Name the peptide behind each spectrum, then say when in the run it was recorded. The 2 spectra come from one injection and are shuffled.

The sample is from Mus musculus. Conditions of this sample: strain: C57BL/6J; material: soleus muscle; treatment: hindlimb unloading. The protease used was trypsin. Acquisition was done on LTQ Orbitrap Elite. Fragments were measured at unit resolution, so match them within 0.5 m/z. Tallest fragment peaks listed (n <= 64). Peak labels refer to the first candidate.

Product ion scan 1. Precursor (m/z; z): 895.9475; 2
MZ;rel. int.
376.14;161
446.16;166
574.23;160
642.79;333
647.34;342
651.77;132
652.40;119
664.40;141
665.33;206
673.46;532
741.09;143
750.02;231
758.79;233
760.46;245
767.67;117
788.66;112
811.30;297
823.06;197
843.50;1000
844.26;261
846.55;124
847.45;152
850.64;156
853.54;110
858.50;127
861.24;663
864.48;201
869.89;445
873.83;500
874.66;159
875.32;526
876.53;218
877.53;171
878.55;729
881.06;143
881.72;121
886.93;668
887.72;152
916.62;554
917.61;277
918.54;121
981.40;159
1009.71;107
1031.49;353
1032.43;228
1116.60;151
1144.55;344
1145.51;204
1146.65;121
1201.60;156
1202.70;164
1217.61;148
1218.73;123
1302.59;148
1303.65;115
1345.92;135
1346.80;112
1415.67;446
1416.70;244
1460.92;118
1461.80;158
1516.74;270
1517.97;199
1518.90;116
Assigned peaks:
  376.14 y3
  647.34 y6
  760.46 y7
  916.62 y8
  1217.61 y10
  673.46 y11++
  446.16 b3
  574.23 b4
  875.32 b6
  1144.55 b8
  1201.60 b9
  1302.59 b10
  651.77 b10++
  1415.67 b11
  1516.74 b12
  823.06 b13++
  1031.49 b7 or y9
  886.93 p-H2O++
  917.61 y8 iso1
  1145.51 b8 iso1
  1218.73 y10 iso1
  1303.65 b10 iso1
  1416.70 b11 iso1
Candidates:
- (+57.02)-IC(+57.02)DQWDRLGTLTQK (0.90)
Elution time: 58.5 minutes

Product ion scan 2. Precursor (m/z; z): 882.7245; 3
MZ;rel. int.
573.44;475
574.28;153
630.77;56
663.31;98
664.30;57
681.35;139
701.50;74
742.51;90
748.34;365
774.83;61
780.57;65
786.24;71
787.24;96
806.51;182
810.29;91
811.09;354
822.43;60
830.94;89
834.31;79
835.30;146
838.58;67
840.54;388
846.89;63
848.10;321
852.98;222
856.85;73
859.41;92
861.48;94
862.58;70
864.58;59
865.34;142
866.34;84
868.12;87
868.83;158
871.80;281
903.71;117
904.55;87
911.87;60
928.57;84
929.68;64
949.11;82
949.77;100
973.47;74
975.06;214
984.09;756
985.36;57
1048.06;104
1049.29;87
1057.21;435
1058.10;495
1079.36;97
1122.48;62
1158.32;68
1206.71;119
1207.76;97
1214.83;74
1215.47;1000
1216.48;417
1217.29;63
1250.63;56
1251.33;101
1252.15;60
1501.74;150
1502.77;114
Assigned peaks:
  701.50 y7
  573.44 y10++
  630.77 y11++
  811.09 y14++
  868.12 y15++
  903.71 y16++
  1057.21 y18++
  786.24 y20+++
  835.30 y21+++
  681.35 b5
  973.47 b15++
  1215.47 b20++
  1250.63 b21++
  1048.06 y18-H2O++
  663.31 b5-H2O
  822.43 b13-H2O++
  742.51 b12-H2O++ or b18-H2O+++
  1501.74 b12 or y13-H2O
Candidates:
- C(+39.99)FDKFC(+57.02)ANTC(+57.02)VDC(+57.02)RKPISADAK (0.85)
Elution time: 55.1 minutes